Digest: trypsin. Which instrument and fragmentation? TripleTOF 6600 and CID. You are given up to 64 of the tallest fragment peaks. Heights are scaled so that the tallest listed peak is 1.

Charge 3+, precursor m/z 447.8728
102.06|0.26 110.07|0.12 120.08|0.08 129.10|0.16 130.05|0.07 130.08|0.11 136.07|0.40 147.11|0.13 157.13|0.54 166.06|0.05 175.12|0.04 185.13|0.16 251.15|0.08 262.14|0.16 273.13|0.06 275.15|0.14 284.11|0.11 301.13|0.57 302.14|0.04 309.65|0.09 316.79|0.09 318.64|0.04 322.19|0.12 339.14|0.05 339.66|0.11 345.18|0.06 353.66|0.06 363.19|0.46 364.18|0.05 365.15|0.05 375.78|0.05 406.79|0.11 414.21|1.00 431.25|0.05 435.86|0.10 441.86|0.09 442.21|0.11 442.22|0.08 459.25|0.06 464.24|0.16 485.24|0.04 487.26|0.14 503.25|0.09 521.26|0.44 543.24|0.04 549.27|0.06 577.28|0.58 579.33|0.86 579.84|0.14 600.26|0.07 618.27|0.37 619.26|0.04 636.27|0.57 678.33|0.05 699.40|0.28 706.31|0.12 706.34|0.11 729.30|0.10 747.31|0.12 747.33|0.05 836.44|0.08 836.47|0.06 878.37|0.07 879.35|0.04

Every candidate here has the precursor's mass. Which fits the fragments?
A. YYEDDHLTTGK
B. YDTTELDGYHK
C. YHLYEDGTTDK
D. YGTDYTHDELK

Option C. Counting the matched b and y ions gives 1 for A, 1 for B, 13 for C and 1 for D.

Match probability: 0.99
Fragment assignments:
414.21  b(3)
577.28  b(4)
301.13  b(2)
636.27  y(6)
363.19  y(3)
521.26  y(5)
136.07  imm(Y)
618.27  y(6)-H2O
102.06  imm(E)
262.14  y(2)
464.24  y(4)
129.10  y(1)-H2O
147.11  y(1)
706.31  b(5)
747.31  y(7)-H2O
110.07  imm(H)
130.08  y(1)-NH3
309.65  y(6)-H2O 2+
441.86  parent-H2O 3+
503.25  y(5)-H2O
251.15  int(HL)
878.37  b(7)
273.13  a(2)
345.18  y(3)-H2O
353.66  b(5) 2+
318.64  y(6) 2+
619.26  y(6)-NH3